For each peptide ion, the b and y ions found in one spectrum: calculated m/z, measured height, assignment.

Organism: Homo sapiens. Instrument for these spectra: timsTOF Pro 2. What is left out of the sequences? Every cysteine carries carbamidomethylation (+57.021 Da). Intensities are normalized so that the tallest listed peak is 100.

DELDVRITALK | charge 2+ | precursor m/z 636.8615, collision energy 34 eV
> 245.077 81 [b2],
> 260.197 54 [y2],
> 358.161 100 [b3],
> 432.282 61 [y4],
> 473.188 64 [b4],
> 545.366 46 [y5],
> 701.467 58 [y6],
> 728.357 49 [b6],
> 800.535 24 [y7],
> 915.562 65 [y8],
> 942.489 81 [b8],
> 1013.526 69 [b9],
> 1028.646 58 [y9],
> 1126.610 29 [b10]

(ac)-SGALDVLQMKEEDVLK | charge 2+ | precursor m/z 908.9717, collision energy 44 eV
> 258.108 14 [b3],
> 260.197 26 [y2],
> 359.265 41 [y3],
> 371.193 20 [b4],
> 474.292 9 [y4],
> 486.219 100 [b5],
> 585.288 64 [b6],
> 603.335 16 [y5],
> 698.372 14 [b7],
> 732.377 21 [y6],
> 826.430 13 [b8],
> 860.472 24 [y7],
> 957.471 22 [b9],
> 991.513 16 [y8],
> 1085.566 7 [b10],
> 1119.571 36 [y9],
> 1214.609 8 [b11],
> 1232.656 8 [y10],
> 1331.724 3 [y11],
> 1343.651 4 [b12],
> 1446.751 8 [y12],
> 1458.678 6 [b13],
> 1557.746 9 [b14],
> 1559.835 7 [y13],
> 1670.831 8 [b15]

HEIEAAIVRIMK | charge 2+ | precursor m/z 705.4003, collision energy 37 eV
> 509.235 48 [b4],
> 580.273 51 [b5],
> 646.407 77 [y5],
> 759.491 36 [y6],
> 1030.608 16 [y9],
> 1143.692 100 [y10],
> 1272.734 54 [y11]

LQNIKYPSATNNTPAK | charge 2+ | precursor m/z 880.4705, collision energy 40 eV
> 315.203 88 [y3],
> 356.193 100 [b3],
> 597.372 39 [b5],
> 644.336 18 [y6],
> 760.435 44 [b6],
> 1000.506 19 [y10],
> 1163.569 23 [y11],
> 1445.738 37 [b13],
> 1518.791 55 [y14]

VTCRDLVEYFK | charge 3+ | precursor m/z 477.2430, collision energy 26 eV
> 294.181 63 [y2],
> 457.237 40 [y7²⁺],
> 457.245 42 [y3],
> 487.242 67 [b8²⁺],
> 586.287 22 [y4],
> 615.303 56 [y9²⁺],
> 632.282 37 [b5],
> 665.827 100 [y10²⁺],
> 685.356 28 [y5],
> 745.366 31 [b6]

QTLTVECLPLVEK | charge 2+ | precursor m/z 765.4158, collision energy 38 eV
> 230.114 96 [b2],
> 276.155 100 [y2],
> 343.198 83 [b3],
> 375.224 45 [y3],
> 1155.608 70 [b10],
> 1187.634 85 [y10],
> 1254.676 28 [b11],
> 1300.718 28 [y11],
> 1383.719 37 [b12],
> 1401.766 49 [y12]

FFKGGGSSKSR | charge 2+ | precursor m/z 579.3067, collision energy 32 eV
> 477.278 16 [y4],
> 537.282 17 [b5],
> 564.310 22 [y5],
> 594.303 14 [b6],
> 621.331 100 [y6],
> 735.374 8 [y8],
> 768.367 6 [b8],
> 863.469 7 [y9],
> 896.462 8 [b9],
> 983.495 8 [b10],
> 1010.538 3 [y10]

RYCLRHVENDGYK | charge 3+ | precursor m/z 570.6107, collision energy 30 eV
> 310.176 47 [y2],
> 367.198 73 [y3],
> 480.202 59 [b3],
> 481.222 89 [y8²⁺],
> 493.261 38 [b7²⁺],
> 557.782 68 [b8²⁺],
> 593.286 36 [b4],
> 615.815 74 [y10²⁺],
> 672.317 58 [b10²⁺],
> 700.828 81 [b11²⁺],
> 749.388 24 [b5],
> 782.360 100 [b12²⁺]

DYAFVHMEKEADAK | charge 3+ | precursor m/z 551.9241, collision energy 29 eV
> 218.150 30 [y2],
> 279.098 27 [b2],
> 333.177 25 [y3],
> 350.135 40 [b3],
> 404.214 20 [y4],
> 461.221 33 [y8²⁺],
> 497.203 27 [b4],
> 529.750 35 [y9²⁺],
> 533.257 43 [y5],
> 579.285 70 [y10²⁺],
> 625.779 29 [b10²⁺],
> 652.819 33 [y11²⁺],
> 661.298 29 [b11²⁺],
> 661.352 11 [y6],
> 688.337 100 [y12²⁺],
> 718.811 22 [b12²⁺],
> 733.330 19 [b6],
> 754.330 26 [b13²⁺],
> 769.869 38 [y13²⁺],
> 790.394 35 [y7],
> 864.371 13 [b7],
> 921.435 31 [y8],
> 993.413 13 [b8],
> 1058.494 20 [y9],
> 1121.508 19 [b9],
> 1157.562 10 [y10]

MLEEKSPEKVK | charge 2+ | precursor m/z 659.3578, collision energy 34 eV
> 374.174 34 [b3],
> 374.276 64 [y3],
> 600.372 100 [y5],
> 631.312 72 [b5],
> 687.404 89 [y6],
> 718.344 57 [b6],
> 944.541 7 [y8],
> 1072.534 62 [b9],
> 1073.584 61 [y9],
> 1171.603 59 [b10]

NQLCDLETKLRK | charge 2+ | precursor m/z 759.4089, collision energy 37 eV
> 243.109 68 [b2],
> 356.193 96 [b3],
> 416.298 100 [y3],
> 516.224 40 [b4],
> 631.250 47 [b5],
> 645.441 75 [y5],
> 744.334 62 [b6],
> 774.483 9 [y6],
> 887.567 37 [y7],
> 974.425 41 [b8],
> 1002.594 88 [y8],
> 1162.625 48 [y9],
> 1275.709 70 [y10]

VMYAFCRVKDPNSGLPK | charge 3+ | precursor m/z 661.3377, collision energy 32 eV
> 231.116 33 [b2],
> 244.166 28 [y2],
> 394.180 30 [b3],
> 414.271 22 [y4],
> 465.217 35 [b4],
> 501.303 7 [y5],
> 514.246 30 [b8²⁺],
> 578.294 25 [b9²⁺],
> 605.849 33 [y11²⁺],
> 612.285 63 [b5],
> 635.807 32 [b10²⁺],
> 685.864 38 [y12²⁺],
> 712.399 20 [y7],
> 759.398 22 [y13²⁺],
> 772.316 7 [b6],
> 794.917 78 [y14²⁺],
> 813.382 34 [b14²⁺],
> 827.426 31 [y8],
> 869.924 33 [b15²⁺],
> 876.448 100 [y15²⁺],
> 928.417 8 [b7],
> 941.969 33 [y16²⁺],
> 955.521 4 [y9],
> 1027.485 45 [b8],
> 1155.580 19 [b9],
> 1210.690 17 [y11]

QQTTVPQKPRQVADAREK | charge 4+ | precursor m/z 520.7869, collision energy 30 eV
> 345.182 82 [y6²⁺],
> 503.294 54 [y4],
> 536.797 67 [y9²⁺],
> 585.323 80 [y10²⁺],
> 618.321 75 [y5],
> 649.370 58 [y11²⁺],
> 689.358 5 [y6],
> 713.400 58 [y12²⁺],
> 761.926 100 [y13²⁺],
> 788.426 36 [y7],
> 811.460 19 [y14²⁺],
> 861.984 53 [y15²⁺],
> 912.508 28 [y16²⁺],
> 1169.639 42 [y10]